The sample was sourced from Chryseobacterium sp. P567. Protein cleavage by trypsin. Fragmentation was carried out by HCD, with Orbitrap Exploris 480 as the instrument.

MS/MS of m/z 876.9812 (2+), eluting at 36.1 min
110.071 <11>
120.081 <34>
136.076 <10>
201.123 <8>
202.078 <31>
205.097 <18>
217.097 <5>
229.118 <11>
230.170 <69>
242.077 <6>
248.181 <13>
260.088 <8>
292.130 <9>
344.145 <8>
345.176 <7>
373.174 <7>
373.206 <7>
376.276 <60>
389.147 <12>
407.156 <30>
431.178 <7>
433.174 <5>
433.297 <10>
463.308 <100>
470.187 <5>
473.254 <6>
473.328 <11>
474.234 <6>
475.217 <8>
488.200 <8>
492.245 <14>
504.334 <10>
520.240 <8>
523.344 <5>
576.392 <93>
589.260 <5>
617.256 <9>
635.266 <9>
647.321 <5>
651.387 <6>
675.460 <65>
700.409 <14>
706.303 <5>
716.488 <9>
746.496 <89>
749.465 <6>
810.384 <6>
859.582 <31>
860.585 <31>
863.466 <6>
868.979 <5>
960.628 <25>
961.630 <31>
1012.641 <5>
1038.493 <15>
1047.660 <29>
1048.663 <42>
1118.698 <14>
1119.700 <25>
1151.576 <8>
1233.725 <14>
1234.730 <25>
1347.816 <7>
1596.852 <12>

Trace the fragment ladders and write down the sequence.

At charge 2+, a precursor m/z of 876.9812 gives a neutral mass of 1751.948 Da.

y series | from C-terminus | start H2O + H+ (19.018):
y1 376.276: +357.258 = K(+229.16)
y2 463.308: +87.032 = S
y3 576.392: +113.084 = L/I
y4 675.460: +99.068 = V
y5 746.496: +71.036 = A
y6 859.582: +113.086 = L/I
y7 960.628: +101.046 = T
y8 1047.660: +87.032 = S
y9 1118.698: +71.038 = A
y10 1233.725: +115.027 = D
Subtract the last y ion from the whole peptide (MH+): 519.23 = a gap (residues unknown)

b series, read from the N-terminus, starting from a proton (1.007):
b2 205.097: +204.090 = a gap, perhaps F + G
b3 292.130: +87.033 = S
b4 407.156: +115.026 = D
b5 520.240: +113.084 = L/I
b6 635.266: +115.026 = D
b7 706.303: +71.037 = A

Putting the steps together: [204.090 Da]SDLDASTLAVLSK[+229.1629]. This is not a full sequence. L = Leu or Ile.

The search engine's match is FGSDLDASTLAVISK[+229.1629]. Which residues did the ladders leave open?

204.090 Da is FG, whose residues add up to 204.090.
Whole peptide: calculated 1751.951 Da, measured 1751.948.

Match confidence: very high
Fragment matches:
y2 463.308
y3 576.392
y5 746.496
cleaved tag 230.170
y4 675.460
y1 376.276
imm(F) 120.081
y6 M+1 860.585
y6 859.582
b4 407.156
y8 1047.660
y7 960.628
b2 205.097
y10 1233.725
y9 1118.698
a5 492.245
b4-H2O 389.147
int(DL) 229.118
b6 635.266
b3 292.130
b6-H2O 617.256
int(IS) 201.123
b5 520.240
int(GSD) 260.088
int(DLD) 344.145
int(GSDL) 373.174
int(ASTL) 373.206
int(SDLD) 431.178
int(GSD-H2O) 242.077
b7 706.303